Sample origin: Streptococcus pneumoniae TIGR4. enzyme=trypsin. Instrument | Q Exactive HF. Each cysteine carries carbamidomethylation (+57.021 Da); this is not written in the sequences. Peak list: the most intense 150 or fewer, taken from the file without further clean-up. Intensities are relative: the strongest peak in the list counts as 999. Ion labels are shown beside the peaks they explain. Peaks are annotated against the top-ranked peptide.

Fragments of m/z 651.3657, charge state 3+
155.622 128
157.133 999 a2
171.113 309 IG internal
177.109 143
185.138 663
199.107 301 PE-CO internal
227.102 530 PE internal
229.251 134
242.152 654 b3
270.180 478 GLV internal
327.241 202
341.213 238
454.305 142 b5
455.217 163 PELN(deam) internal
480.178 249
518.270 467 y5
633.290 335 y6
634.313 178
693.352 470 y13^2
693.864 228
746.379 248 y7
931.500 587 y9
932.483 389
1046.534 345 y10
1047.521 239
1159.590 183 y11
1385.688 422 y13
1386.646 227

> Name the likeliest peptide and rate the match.
AIGLVIPELN(deam)GKLDGSAQR
Confidence: highly likely
Other candidates: none

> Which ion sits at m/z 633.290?
Assignment for m/z 633.290: y6, i.e. the last 6 residues (DGSAQR), charge 1+.

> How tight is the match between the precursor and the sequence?
Error +0.7 ppm vs. calculated m/z 651.3652.

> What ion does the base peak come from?
m/z 157.133, ion a2, the first 2 residues (AI), charge 1+, minus CO.